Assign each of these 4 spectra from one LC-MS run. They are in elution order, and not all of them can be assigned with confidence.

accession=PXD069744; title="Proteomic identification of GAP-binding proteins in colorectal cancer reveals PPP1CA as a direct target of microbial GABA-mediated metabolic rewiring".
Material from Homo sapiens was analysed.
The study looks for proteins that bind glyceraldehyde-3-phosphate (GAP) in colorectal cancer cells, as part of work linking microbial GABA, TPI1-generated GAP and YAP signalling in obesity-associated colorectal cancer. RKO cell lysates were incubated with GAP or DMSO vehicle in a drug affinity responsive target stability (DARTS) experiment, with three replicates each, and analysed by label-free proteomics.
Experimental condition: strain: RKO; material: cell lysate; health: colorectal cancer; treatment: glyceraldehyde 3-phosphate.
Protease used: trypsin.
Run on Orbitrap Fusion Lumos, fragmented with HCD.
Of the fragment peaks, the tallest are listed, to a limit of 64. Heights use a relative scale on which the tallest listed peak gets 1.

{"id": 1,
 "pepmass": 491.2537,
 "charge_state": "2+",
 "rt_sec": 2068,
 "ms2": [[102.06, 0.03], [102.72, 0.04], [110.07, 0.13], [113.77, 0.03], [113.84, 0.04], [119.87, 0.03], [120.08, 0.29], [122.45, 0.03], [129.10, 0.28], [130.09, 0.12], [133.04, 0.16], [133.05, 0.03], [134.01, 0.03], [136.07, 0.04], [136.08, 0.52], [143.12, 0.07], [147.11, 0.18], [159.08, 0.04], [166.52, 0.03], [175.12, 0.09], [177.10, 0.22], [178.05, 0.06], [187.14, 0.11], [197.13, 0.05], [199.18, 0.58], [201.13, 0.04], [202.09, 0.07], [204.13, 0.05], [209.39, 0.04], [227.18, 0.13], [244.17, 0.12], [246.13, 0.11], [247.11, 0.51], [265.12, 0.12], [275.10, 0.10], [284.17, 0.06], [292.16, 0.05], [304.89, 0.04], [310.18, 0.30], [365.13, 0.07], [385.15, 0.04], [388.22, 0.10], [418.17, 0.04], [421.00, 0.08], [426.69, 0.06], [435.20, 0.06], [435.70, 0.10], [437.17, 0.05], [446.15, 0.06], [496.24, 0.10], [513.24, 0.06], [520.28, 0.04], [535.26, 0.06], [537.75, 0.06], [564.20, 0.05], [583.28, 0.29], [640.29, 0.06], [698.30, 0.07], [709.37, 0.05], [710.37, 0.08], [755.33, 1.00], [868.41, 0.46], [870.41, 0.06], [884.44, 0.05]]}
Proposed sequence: ILGDSGEYK [very high, 99%]
Bonds covered: 7 of 8
Peak identities:
147.11,y1
310.18,y2
496.24,y4
583.28,y5
698.30,y6
755.33,y7
868.41,y8
227.18,b2
129.10,y1-H2O
130.09,y1-NH3
199.18,a2
437.17,int. SGEY
102.06,imm E
136.08,imm Y

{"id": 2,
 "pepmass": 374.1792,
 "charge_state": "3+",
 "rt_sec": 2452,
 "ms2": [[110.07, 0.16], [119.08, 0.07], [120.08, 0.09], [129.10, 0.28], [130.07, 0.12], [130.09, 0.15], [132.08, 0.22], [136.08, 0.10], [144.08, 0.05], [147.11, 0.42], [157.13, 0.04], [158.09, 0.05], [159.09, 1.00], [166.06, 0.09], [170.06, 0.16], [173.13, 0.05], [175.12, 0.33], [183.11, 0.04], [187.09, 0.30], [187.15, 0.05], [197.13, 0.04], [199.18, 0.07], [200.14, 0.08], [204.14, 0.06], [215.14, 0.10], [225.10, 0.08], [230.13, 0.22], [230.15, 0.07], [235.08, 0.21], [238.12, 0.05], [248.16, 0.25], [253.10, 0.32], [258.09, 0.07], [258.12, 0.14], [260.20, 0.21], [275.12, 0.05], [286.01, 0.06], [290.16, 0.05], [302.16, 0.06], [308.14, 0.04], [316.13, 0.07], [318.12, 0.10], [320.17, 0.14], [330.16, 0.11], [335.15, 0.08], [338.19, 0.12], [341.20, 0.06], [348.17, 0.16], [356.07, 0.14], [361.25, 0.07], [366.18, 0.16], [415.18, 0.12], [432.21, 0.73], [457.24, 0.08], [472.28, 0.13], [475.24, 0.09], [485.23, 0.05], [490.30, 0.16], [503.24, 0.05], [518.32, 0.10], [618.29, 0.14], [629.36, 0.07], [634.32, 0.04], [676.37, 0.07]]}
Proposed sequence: [Formyl]-HSIHWPC[Carbamidomethyl]R [high, 90%]
Bonds covered: 7 of 7
Peak identities:
175.12,y1
335.15,y2
432.21,y3
618.29,y4
166.06,b1
253.10,b2
366.18,b3
503.24,b4
158.09,y1-NH3
318.12,y2-NH3
415.18,y3-NH3
235.08,b2-H2O
348.17,b3-H2O
485.23,b4-H2O
225.10,a2
338.19,a3
475.24,a4
258.09,int. PC[Carbamidomethyl]
110.07,imm H
159.09,imm W

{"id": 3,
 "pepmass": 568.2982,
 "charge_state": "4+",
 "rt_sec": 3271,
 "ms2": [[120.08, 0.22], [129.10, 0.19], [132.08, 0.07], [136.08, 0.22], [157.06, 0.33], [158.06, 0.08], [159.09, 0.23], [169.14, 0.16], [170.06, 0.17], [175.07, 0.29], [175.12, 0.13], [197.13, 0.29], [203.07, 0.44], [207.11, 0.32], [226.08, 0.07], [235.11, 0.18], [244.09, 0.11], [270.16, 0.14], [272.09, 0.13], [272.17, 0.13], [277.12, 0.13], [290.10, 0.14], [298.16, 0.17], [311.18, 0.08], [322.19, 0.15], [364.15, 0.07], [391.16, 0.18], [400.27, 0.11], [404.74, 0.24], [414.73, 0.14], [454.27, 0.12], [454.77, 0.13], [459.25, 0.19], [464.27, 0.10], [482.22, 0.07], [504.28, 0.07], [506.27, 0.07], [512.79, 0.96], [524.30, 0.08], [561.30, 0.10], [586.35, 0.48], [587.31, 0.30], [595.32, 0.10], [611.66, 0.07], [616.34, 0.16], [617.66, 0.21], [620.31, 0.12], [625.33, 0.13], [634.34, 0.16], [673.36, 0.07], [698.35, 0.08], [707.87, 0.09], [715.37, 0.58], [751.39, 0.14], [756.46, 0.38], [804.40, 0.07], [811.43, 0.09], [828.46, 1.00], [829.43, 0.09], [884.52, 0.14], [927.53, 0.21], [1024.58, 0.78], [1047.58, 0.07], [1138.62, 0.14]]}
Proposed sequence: WKPPM[Carbamidomethyl]IDNPSYQGIWKPR [low, 55%]; WKPPMID[Carbamidomethyl]NPSYQGIWKPR [very low, 15%]
Peak identities under the best match:
175.12,y1
272.17,y2
400.27,y3
586.35,y4
756.46,y6
884.52,y7
1047.58,y8
524.30,y8++
616.34,y10++
673.36,y11++
298.16,b2-NH3
136.08,imm Y
159.09,imm W

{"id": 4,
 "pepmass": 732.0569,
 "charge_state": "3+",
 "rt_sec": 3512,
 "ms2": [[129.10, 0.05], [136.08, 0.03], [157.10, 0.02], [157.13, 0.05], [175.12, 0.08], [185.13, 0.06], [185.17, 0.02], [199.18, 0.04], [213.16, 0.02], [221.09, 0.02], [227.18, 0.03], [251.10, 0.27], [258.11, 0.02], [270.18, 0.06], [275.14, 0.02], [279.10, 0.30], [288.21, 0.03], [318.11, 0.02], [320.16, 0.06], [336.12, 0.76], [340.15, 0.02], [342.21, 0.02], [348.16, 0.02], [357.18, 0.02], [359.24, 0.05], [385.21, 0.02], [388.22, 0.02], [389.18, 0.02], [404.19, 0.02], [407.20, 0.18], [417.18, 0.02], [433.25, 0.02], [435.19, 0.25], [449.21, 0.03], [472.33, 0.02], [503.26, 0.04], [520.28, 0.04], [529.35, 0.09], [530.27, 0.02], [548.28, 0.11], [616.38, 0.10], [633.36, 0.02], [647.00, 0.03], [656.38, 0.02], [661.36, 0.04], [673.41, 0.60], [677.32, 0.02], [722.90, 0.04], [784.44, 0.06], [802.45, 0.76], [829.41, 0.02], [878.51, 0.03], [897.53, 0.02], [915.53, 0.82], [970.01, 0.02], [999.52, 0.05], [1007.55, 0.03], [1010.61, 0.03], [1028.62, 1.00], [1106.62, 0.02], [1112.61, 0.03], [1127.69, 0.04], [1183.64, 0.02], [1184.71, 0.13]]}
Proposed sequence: ALAPTWEQ[Deamidated]LALGLEHSETVK [moderate, 70%]
Peak identities:
829.41,y7
999.52,y9
1112.61,y10
1183.64,y11
970.01,y17++
647.00,y17+++
185.13,b2
129.10,y1-H2O
157.13,a2